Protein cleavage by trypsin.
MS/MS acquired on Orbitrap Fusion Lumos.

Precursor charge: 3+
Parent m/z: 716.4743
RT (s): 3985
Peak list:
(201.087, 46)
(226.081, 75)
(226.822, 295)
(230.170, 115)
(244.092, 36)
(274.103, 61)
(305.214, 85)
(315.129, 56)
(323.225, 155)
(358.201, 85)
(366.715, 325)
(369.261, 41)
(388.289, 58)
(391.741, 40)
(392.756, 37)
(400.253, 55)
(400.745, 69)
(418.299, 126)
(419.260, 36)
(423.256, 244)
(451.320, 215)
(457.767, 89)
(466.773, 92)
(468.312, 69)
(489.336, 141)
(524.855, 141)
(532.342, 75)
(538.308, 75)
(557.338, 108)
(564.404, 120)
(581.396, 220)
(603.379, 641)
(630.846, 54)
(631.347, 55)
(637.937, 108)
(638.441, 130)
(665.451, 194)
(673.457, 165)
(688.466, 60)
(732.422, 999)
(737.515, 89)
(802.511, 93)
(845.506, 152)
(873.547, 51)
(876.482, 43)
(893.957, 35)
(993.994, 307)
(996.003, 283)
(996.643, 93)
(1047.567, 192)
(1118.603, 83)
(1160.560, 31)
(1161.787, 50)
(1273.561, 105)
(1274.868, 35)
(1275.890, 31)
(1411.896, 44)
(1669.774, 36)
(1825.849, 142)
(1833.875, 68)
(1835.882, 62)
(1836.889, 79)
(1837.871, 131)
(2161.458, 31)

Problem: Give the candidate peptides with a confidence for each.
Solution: [TMTpro]-K[TMTpro]PTIIIAHTLK[TMTpro]
Reliability: confident, 99%
Other contenders: none found

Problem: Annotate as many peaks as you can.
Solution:
y_1	451.32
y_2	564.40
y_3	665.45
y_4	802.51
y_5	873.55
b_1	737.52
b_1++	369.26
b_3++	468.31
b_4++	524.86
b_5	1161.79
b_5++	581.40
b_6	1274.87
b_6++	637.94
b_7++	673.46
y_4-H2O++	392.76
tag ion	305.21
b_6++ isotope	638.44